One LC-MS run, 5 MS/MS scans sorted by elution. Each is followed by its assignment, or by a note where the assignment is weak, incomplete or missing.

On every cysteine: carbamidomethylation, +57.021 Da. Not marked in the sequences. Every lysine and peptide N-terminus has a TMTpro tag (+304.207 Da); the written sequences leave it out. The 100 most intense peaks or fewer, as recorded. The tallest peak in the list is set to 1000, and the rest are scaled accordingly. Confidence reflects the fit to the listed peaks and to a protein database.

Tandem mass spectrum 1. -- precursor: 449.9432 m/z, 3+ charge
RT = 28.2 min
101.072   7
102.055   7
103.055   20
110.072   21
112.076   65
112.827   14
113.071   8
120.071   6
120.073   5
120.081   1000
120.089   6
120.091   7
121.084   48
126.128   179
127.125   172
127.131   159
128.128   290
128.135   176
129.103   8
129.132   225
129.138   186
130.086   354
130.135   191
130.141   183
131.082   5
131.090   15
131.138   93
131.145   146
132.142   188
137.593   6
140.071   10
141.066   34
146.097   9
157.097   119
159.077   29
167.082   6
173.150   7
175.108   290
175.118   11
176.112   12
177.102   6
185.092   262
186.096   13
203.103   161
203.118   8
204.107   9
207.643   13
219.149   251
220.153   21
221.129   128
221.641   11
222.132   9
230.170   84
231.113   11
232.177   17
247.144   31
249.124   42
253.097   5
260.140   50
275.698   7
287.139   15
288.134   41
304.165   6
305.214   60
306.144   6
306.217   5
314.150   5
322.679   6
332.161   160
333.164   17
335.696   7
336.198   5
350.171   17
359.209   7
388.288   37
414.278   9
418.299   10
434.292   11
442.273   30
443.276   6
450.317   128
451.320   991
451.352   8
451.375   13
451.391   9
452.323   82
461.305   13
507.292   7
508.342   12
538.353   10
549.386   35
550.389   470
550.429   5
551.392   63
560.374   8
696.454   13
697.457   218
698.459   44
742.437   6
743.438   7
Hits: no peptide assigned

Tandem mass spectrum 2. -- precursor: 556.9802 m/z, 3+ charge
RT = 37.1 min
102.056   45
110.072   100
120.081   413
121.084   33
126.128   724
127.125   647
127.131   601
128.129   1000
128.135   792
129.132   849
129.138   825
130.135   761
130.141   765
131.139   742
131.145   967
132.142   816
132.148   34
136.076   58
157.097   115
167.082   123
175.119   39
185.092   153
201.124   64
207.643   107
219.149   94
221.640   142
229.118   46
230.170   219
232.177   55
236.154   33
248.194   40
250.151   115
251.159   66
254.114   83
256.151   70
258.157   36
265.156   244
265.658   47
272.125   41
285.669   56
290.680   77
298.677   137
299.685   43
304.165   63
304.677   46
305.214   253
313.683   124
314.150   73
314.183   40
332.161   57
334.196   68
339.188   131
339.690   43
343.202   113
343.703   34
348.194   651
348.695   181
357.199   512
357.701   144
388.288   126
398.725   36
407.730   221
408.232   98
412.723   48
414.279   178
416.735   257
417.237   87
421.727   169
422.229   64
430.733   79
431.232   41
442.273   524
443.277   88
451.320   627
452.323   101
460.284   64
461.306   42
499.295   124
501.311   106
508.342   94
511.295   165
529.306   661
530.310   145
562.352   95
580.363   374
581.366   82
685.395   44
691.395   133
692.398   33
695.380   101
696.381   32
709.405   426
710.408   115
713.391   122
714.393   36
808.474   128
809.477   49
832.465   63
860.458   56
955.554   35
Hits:
* HSPSFVEEK with an M+1 precursor (confidence 0.99)
PTMs: only the fixed ones
Chemical formula: C63[13C]14H120N14[15N]4O22
Monoisotopic mass: 1666.9176 Da
Assigned peaks: imm. E (102.056); imm. H (110.072); imm. F (120.081); imm. F iso1 (121.084); reporter ion (126.128); reporter ion (127.125); reporter ion (127.131); reporter ion (128.129); reporter ion (128.135); reporter ion (129.132); reporter ion (129.138); reporter ion (130.135); reporter ion (130.141); reporter ion (131.139); reporter ion (131.145); reporter ion (132.142); reporter ion (132.148); int SP-28 (157.097); int SP-18 (167.082); int SP (185.092); int VE-28 (201.124); b1^2+ (221.640); int VE (229.118); int SPS-18 (254.114); b2-18^2+ (256.151); b2^2+ (265.156); b2^2+ iso1 (265.658); int SPS (272.125); b3-18^2+ (304.677); whole tag (305.214); b3^2+ (313.683); int PSF-18 (314.150); b3^2+ iso1 (314.183); int PSF (332.161); b4-18^2+ (348.194); b4-18^2+ iso1 (348.695); b4^2+ (357.199); b4^2+ iso1 (357.701); a1 (414.279); b5-18^2+ (421.727); b5-18^2+ iso1 (422.229); b5^2+ (430.733); int PSFV (431.232); b1 (442.273); b1 iso1 (443.277); y1 (451.320); y1 iso1 (452.323); a2 (501.311); b2-18 (511.295); b2 (529.306); b2 iso1 (530.310); y2-18 (562.352); y2 (580.363); y2 iso1 (581.366); a4 (685.395); y3-18 (691.395); y3-18 iso1 (692.398); b4-18 (695.380); b4-18 iso1 (696.381); y3 (709.405); y3 iso1 (710.408); b4 (713.391); b4 iso1 (714.393); y4 (808.474); y4 iso1 (809.477); a5 (832.465); b5 (860.458)

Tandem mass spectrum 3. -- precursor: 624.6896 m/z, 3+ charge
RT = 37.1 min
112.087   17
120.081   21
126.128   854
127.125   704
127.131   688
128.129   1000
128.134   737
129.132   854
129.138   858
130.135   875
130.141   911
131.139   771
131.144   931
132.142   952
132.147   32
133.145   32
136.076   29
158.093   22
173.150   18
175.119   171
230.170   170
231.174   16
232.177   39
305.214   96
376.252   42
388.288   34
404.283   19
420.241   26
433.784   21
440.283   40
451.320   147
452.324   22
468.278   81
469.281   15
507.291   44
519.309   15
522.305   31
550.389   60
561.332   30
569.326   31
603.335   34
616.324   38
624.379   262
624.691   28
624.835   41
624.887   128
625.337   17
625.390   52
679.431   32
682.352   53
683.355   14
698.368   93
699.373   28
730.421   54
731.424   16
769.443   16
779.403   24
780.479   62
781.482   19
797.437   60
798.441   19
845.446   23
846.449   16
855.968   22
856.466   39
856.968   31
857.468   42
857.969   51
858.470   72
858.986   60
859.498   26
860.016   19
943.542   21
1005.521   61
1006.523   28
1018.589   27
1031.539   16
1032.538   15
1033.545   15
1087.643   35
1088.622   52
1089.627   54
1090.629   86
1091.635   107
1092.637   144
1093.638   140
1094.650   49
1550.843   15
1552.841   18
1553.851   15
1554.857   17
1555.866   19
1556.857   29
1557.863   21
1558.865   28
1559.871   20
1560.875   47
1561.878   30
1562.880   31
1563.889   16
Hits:
* KEPEQETFVR with an M+1 precursor (confidence 0.85)
PTMs: only the fixed ones
Chemical formula: C71[13C]14H137N17[15N]4O25
Monoisotopic mass: 1870.0446 Da
Assigned peaks: imm. R-17 (112.087); imm. F (120.081); reporter ion (126.128); reporter ion (127.125); reporter ion (127.131); reporter ion (128.129); reporter ion (128.134); reporter ion (129.132); reporter ion (129.138); reporter ion (130.135); reporter ion (130.141); reporter ion (131.139); reporter ion (131.144); reporter ion (132.142); reporter ion (132.147); reporter ion (133.145); y1-17 (158.093); y1 (175.119); whole tag (305.214); b2^2+ (433.784); y4 (522.305); y6 (779.403)

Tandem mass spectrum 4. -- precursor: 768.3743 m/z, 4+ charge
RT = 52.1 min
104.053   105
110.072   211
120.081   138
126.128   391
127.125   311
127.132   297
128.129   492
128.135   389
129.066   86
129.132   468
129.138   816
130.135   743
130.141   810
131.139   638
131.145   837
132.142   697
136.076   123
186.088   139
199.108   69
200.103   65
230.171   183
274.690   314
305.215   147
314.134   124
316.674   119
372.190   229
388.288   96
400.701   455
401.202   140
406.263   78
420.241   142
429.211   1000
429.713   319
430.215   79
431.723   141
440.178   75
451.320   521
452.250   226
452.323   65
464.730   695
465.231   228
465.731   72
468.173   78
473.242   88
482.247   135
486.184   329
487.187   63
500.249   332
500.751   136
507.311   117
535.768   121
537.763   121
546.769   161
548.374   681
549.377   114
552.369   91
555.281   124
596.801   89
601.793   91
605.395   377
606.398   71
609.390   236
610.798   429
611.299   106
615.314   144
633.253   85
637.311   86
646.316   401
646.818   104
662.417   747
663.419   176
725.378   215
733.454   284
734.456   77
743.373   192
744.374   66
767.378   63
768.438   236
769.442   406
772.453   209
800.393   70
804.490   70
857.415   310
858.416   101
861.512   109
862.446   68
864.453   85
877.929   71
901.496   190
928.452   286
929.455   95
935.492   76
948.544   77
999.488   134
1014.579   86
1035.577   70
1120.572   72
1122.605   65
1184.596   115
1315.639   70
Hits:
* M[Oxidation]YQGGAAAGGMPTDGDFSSSGAAGGPK with an M+1 precursor (confidence 0.99)
PTMs: oxidation on M1
Chemical formula: C117[13C]14H203N31[15N]4O45S2
Monoisotopic mass: 3068.4465 Da
Assigned peaks: imm. M (104.053); imm. F (120.081); reporter ion (126.128); reporter ion (127.125); reporter ion (127.132); reporter ion (128.129); reporter ion (128.135); reporter ion (129.132); reporter ion (129.138); reporter ion (130.135); reporter ion (130.141); reporter ion (131.139); reporter ion (131.145); reporter ion (132.142); imm. Y (136.076); int GGA (186.088); int GAA (200.103); y2^2+ (274.690); whole tag (305.215); int PTD (314.134); y1 (451.320); b1 (452.250); y1 iso1 (452.323); int PTDGD (486.184); int PTDGD iso1 (487.187); y2 (548.374); y2 iso1 (549.377); y3 (605.395); y3 iso1 (606.398); b2 (615.314); int PTDGDF (633.253); y4 (662.417); y4 iso1 (663.419); y5 (733.454); y5 iso1 (734.456); b3 (743.373); b3 iso1 (744.374); b4 (800.393); y6 (804.490); b5 (857.415); b5 iso1 (858.416); y7 (861.512); b6-64 (864.453); y16^2+ (877.929); b6 (928.452); b6 iso1 (929.455); b7-64 (935.492); y8 (948.544); b7 (999.488); y9 (1035.577); b10-64 (1120.572); y10 (1122.605)

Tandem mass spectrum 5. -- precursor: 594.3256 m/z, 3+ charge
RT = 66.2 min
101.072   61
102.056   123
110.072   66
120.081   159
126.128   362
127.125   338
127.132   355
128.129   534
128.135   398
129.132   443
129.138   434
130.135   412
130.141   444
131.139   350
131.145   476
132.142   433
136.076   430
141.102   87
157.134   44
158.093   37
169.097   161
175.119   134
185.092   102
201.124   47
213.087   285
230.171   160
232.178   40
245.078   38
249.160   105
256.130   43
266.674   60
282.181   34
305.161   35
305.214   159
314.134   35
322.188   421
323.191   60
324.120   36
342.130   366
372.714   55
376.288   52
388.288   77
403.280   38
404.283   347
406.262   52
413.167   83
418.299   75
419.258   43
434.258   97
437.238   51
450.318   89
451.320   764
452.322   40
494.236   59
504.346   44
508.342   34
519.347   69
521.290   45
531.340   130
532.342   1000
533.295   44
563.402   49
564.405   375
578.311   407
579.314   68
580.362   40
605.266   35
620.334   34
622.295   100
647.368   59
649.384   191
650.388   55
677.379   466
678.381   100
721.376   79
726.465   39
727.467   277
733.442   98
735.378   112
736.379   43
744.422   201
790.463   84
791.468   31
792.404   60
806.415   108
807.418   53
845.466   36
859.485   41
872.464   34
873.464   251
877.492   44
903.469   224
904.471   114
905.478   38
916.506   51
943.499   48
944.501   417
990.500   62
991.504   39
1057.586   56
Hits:
* ESGVLSPALQGDFR with an M+1 precursor (confidence 0.99)
PTMs: only the fixed ones
Chemical formula: C72[13C]7H127N19[15N]2O25
Monoisotopic mass: 1778.9488 Da
Assigned peaks: imm. Q (101.072); imm. E (102.056); imm. F (120.081); reporter ion (126.128); reporter ion (127.125); reporter ion (127.132); reporter ion (128.129); reporter ion (128.135); reporter ion (129.132); reporter ion (129.138); reporter ion (130.135); reporter ion (130.141); reporter ion (131.139); reporter ion (131.145); reporter ion (132.142); y1-17 (158.093); y1 (175.119); int SPA (256.130); int PAL (282.181); y2-17 (305.161); whole tag (305.214); y2 (322.188); y2 iso1 (323.191); a1 (406.262); b1 (434.258); y4 (494.236); b2 (521.290); b3 (578.311); b3 iso1 (579.314); y5-17 (605.266); y5 (622.295); a4 (649.384); a4 iso1 (650.388); b4 (677.379); b4 iso1 (678.381); y6 (735.378); y6 iso1 (736.379); b5 (790.463); b5 iso1 (791.468); y7 (806.415); y7 iso1 (807.418); b6-18 (859.485); b6 (877.492); y8 (903.469); y8 iso1 (904.471); y8 iso2 (905.478); y9 (990.500); y9 iso1 (991.504)

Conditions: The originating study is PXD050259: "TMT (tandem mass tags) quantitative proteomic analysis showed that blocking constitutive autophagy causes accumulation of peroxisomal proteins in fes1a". The analysed material came from Arabidopsis thaliana. Sample conditions: material: seedlings; medium: MS solid medium. Proteolysis: trypsin. Mass spectrometer: Q Exactive HF. Fragmentation method: HCD.